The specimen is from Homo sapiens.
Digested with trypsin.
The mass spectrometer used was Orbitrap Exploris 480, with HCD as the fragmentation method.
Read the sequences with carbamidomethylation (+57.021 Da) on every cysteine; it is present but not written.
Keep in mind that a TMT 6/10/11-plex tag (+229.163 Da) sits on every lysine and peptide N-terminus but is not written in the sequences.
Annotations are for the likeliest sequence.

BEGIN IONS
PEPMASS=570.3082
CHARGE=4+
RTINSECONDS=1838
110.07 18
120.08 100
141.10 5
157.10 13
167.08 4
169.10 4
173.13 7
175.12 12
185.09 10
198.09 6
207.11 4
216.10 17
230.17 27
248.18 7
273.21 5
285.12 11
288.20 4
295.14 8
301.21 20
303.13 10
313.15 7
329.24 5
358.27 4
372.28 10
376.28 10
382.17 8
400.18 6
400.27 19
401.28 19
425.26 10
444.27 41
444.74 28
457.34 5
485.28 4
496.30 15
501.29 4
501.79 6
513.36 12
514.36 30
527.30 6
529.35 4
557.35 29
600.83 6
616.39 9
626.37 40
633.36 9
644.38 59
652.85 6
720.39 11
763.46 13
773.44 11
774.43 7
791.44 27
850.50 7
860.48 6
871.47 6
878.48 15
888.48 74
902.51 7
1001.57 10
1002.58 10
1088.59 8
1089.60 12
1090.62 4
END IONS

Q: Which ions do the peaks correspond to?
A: immonium H (110.07), immonium F (120.08), internal PA-CO (141.10), internal SP-CO (157.10), internal SP-H2O (167.08), internal PA (169.10), y1 (175.12), internal SP (185.09), internal SQ-H2O (198.09), internal SQ (216.10), whole tag (230.17), internal SQS-H2O (285.12), y2 (288.20), internal PSQ-H2O (295.14), internal SQS (303.13), internal PSQ (313.15), b1 (329.24), internal SPSQ (400.18), y3 (425.26), b2 (444.27), y8^2 (444.74), y4 (496.30), y9^2 (501.29), a3 (529.35), b3 (557.35), a4 (616.39), b4-H2O (626.37), y5 (633.36), b4 (644.38), y6 (720.39), a5 (763.46), b5-H2O (773.44), b5 (791.44), b6-H2O (860.48), b6 (878.48), y8 (888.48), y9 (1001.57), y9 13C (1002.58), y10 (1088.59)

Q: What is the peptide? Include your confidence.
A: VDLSFSPSQSLPASHAHLR
Estimated confidence: very strong

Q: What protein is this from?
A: Alpha-2-macroglobulin (A2M, P01023), residues 568 to 586.

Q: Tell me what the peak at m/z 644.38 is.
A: Assignment for m/z 644.38: b4, i.e. the first 4 residues (VDLS), charge 1+.